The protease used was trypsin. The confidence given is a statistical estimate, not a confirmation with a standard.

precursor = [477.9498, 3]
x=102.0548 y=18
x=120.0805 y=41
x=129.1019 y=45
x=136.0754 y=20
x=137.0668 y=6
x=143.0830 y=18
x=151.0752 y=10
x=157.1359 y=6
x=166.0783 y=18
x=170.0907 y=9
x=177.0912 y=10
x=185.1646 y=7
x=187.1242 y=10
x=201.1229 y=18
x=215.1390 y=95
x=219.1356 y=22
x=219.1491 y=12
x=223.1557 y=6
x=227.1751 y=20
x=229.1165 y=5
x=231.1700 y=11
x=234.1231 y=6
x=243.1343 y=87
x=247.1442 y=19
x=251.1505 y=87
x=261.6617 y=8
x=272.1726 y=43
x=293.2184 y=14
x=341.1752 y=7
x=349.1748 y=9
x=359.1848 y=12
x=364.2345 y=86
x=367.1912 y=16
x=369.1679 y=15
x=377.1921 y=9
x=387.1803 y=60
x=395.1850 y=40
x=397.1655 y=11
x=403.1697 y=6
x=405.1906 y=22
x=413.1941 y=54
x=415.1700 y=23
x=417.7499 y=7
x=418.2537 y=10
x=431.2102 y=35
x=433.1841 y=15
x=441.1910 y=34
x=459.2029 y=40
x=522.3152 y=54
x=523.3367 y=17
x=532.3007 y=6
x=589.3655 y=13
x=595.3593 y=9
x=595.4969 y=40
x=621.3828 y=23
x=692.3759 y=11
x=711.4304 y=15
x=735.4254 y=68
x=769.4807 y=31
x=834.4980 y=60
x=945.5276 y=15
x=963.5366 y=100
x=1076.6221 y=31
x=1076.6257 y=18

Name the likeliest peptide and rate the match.
* LELLEVNVHLPR (0.99)

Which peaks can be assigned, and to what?
m/z 102.05: imm(E)
m/z 215.14: a2
m/z 243.13: b2
m/z 261.66: y4++
m/z 272.17: y2
m/z 417.75: y7++
m/z 522.32: y4
m/z 595.36: y10++
m/z 621.38: y5
m/z 735.43: y6
m/z 834.50: y7
m/z 945.53: y8-H2O
m/z 963.54: y8
m/z 1076.62: y9

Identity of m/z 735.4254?
Assignment for m/z 735.4254: y6, i.e. the last 6 residues (NVHLPR), charge 1+.

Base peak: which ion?
m/z 963.5366 = y8; the last 8 residues (EVNVHLPR), charge 1+.

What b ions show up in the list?
b2.